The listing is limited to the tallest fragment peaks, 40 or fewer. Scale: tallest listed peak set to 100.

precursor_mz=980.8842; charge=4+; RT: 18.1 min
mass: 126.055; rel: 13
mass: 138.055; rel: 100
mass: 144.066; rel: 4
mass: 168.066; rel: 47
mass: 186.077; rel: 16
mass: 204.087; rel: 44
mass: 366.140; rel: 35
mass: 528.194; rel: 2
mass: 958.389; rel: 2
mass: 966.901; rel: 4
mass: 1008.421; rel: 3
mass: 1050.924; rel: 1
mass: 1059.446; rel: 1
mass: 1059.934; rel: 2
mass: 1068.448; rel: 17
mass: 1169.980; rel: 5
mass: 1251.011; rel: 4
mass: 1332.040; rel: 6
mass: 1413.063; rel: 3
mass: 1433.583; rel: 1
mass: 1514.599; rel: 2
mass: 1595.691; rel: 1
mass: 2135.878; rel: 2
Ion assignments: -
Candidate: no reliable match
Observed mass: 3919.508 Da

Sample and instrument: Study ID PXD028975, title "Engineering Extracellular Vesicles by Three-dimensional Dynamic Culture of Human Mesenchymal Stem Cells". The sample was prepared from Homo sapiens. Sample conditions: strain: primary bone marrow mesenchymal stem cells; material: extracellular vesicles from conditioned medium; treatment: 3D dynamic aggregate culture; medium: alpha-MEM with 10% EV-depleted fetal bovine serum; extract: PEG precipitation, S-trap digest, high pH reversed-phase fractionation. The digestion used trypsin. Which instrument? Q Exactive HF.